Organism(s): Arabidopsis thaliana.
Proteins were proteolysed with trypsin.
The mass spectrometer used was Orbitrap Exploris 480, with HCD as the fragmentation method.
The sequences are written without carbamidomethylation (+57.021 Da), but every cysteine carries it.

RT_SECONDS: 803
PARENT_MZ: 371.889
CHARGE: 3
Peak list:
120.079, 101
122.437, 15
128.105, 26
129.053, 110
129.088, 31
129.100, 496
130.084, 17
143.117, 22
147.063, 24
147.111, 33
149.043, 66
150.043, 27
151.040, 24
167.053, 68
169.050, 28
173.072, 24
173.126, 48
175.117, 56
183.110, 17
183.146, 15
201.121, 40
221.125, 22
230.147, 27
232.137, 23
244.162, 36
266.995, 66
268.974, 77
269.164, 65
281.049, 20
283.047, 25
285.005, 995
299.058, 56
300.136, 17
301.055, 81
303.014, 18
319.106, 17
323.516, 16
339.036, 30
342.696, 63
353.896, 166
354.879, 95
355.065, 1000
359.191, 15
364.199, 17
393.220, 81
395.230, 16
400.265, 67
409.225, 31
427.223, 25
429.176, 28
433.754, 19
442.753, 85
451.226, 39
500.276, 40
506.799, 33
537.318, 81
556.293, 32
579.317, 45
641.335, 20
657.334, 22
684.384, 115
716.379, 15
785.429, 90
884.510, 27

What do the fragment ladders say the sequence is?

With a charge of 3+, the precursor at m/z 371.889 amounts to 1112.645 Da as a neutral molecule.

y ions in order from the C-terminus, measured from water plus a proton (19.018):
y1 147.111: +128.093 = K
y2 244.162: +97.051 = P
y3 400.265: +156.103 = R
y4 537.318: +137.053 = H
y5 684.384: +147.066 = F
y6 785.429: +101.045 = T
From: last y ion; to: whole peptide (MH+); difference: 328.22 = a stretch of undetermined residues

Partial sequence: <gap 328.22>TFHRPK.

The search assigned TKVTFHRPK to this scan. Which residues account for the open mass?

The gap of 328.22 is TKV, calculated 328.211.
Calculated mass 1112.645 Da; observed 1112.645 Da.

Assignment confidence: very high, 99%
Peak identities:
* 129.10 = y1-H2O
* 684.38 = y5
* 120.08 = F immonium
* 785.43 = y6
* 442.75 = y7^2
* 393.22 = y6^2
* 537.32 = y4
* 400.27 = y3
* 269.16 = y4^2
* 342.70 = y5^2
* 244.16 = y2
* 147.11 = y1
* 506.80 = y8^2
* 230.15 = b2
* 130.08 = y1-NH3